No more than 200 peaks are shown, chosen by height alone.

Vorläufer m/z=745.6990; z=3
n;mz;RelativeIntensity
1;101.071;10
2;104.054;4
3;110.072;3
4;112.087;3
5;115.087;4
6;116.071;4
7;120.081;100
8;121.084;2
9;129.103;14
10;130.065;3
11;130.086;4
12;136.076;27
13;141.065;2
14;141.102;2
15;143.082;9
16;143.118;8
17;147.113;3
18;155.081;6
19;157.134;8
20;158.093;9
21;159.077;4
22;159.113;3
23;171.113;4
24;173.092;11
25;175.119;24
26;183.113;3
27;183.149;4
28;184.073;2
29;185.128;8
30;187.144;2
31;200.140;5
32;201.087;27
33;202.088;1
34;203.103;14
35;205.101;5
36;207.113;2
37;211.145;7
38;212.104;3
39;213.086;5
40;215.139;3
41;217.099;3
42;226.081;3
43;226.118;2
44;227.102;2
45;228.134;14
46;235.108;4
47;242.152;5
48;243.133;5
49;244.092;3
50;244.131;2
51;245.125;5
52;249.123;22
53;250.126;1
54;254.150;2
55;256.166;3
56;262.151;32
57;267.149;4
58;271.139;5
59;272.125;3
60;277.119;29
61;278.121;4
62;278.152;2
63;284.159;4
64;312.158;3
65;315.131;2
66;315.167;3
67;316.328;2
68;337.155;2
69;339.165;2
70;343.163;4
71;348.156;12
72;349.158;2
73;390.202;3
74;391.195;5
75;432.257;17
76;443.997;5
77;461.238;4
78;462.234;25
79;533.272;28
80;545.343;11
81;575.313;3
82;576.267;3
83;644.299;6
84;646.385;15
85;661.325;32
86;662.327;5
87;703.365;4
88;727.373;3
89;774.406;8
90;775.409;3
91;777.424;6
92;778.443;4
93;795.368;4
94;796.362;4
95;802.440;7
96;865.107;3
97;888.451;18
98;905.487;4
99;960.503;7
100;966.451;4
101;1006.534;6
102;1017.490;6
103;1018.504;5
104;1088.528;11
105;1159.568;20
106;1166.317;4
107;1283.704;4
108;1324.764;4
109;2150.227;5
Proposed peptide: AEFFSFGTNDLTQMTLGISR
Probability: 0.50
Also possible: AEFFSFGTNDLTQMTIGISR 0.50
Precursor neutral mass: 2234.075 Da
Matched peaks (first sequence): 120.081 -> imm F; 262.151 -> y2; 201.087 -> b2; 175.119 -> y1; 432.257 -> y4; 646.385 -> y6; 348.156 -> b3; 173.092 -> a2; 545.343 -> y5; 101.071 -> imm Q; 158.093 -> y1-NH3; 777.424 -> y7; 1006.534 -> y9; 245.125 -> y2-NH3; 343.163 -> internal NDL; 905.487 -> y8; 104.054 -> imm M; 112.087 -> imm R-NH3; 349.158 -> b3 13C; 121.084 -> imm F 13C; 202.088 -> b2 13C

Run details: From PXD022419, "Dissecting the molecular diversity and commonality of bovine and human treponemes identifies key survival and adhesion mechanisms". Enzymatic digestion was performed using trypsin. The data come from Q Exactive.